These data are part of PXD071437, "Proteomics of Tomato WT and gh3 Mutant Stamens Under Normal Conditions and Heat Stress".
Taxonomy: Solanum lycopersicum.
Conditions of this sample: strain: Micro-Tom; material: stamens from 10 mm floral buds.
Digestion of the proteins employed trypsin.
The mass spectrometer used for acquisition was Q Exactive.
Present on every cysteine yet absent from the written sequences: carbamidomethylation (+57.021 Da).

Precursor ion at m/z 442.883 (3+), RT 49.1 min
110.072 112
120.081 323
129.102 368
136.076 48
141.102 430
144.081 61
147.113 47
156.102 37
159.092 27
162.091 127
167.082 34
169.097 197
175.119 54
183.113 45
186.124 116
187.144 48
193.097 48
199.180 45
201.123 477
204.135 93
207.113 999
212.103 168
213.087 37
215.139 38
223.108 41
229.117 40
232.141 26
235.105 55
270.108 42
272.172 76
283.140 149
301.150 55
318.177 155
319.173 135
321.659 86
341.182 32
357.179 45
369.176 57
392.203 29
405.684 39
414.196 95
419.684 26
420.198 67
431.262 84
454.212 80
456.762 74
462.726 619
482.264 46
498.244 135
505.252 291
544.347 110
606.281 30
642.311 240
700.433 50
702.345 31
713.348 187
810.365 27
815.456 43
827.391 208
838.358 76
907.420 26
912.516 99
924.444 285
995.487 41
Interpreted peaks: 175.119 y1 +R, 232.141 y2 +G, 319.173 y3 +S, 505.252 y4 +W, 642.311 y5 +H, 321.659 y5++, 713.348 y6 +A, 357.179 y6++, 827.391 y7 +N, 414.196 y7++, 924.444 y8 +P, 462.726 y8++, 995.487 y9 +A, 498.244 y9++, 235.105 b2 +SF, 810.365 y7-NH3, 405.684 y7-NH3++, 907.420 y8-NH3, 454.212 y8-NH3++, 207.113 a2, 141.102 PA-CO internal, 169.097 PA internal, 212.103 PN internal, 283.140 APN internal, 420.198 PNAH internal, 606.281 PNAHW internal, 110.072 immonium H, 120.081 immonium F, 159.092 immonium W
Proposed peptide: SFPAPNAHWSGR
Estimated confidence: 99%
Modified residues: none; Calculated monoisotopic mass: 1325.6265 Da; Explained intensity: 65%; Protein: Osmotin-like protein (Q41350); Organism: Solanum lycopersicum